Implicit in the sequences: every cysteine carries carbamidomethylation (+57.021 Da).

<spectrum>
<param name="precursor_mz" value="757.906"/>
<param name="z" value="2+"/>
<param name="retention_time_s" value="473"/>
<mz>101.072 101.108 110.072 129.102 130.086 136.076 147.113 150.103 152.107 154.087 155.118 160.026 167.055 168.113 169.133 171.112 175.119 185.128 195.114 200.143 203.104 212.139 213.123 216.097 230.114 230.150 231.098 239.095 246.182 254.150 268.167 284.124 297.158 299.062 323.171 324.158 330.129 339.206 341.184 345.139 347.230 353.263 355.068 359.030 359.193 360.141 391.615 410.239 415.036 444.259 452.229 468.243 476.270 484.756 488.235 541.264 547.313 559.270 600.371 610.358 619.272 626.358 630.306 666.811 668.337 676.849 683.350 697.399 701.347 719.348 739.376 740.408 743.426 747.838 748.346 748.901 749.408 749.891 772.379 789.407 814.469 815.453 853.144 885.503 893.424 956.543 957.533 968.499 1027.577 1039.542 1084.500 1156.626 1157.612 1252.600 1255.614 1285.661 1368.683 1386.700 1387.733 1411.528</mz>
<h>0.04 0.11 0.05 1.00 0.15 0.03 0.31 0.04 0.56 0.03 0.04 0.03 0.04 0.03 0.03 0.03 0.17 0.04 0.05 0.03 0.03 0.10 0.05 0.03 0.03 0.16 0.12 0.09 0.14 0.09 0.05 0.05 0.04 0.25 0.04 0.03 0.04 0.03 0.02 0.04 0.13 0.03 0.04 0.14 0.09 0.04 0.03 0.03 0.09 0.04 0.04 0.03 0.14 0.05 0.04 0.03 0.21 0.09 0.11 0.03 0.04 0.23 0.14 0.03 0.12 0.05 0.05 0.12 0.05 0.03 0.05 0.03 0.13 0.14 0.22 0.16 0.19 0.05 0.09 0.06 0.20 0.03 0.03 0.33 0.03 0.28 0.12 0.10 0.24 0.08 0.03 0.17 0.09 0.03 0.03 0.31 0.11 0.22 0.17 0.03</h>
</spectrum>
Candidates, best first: {"KTEEAAAAK(+68.03)AETVK": "99%"}
Modified residues: crotonylation on K9; Matched intensity: 59%; Organism: Escherichia coli
Ion assignments:
  129.10 y1-H2O
  885.50 y8
  147.11 y1
  1285.66 y12
  956.54 y9
  1027.58 y10
  1386.70 y13
  547.31 y5
  814.47 y7
  749.41 precursor-H2O++ isotope
  1156.63 y11
  748.90 precursor-H2O++
  230.15 b2
  130.09 y1-NH3
  476.27 y4
  630.31 b6
  246.18 y2
  347.23 y3
  743.43 y6
  231.10 internal-TE
  101.11 a1
  1368.68 b13
  968.50 b9
  212.14 b2-H2O
  359.19 b3
  559.27 b5
  772.38 b8
  1039.54 b10
  268.17 internal-AK(+68.03)
  213.12 b2-NH3
  701.35 b7
  484.76 b9++
  488.24 b4
  360.14 internal-TEE
  330.13 internal-EEA
  1252.60 b12-NH3
  468.24 internal-AK(+68.03)AE
  203.10 internal-TE-CO
  410.24 internal-AAAK(+68.03)
  541.26 b5-H2O
  341.18 b3-H2O

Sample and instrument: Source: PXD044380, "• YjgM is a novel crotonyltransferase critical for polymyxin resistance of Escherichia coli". Biological source: Escherichia coli. The study asks whether lysine crotonylation occurs in Escherichia coli and how the crotonyltransferase YjgM affects polymyxin resistance through crotonylation of PmrA. Crotonylated peptides were enriched from whole-cell protein digests and analysed by LC-MS/MS. Only one wild-type run is deposited here. Whole-cell protein digested with trypsin; crotonyl-lysine peptides enriched with anti-crotonyl resin; nanoLC on a 15 cm C18 column with a 40 min gradient; NSI Q Exactive Plus MS/MS. Digested with trypsin. Tandem mass spectra were obtained by HCD.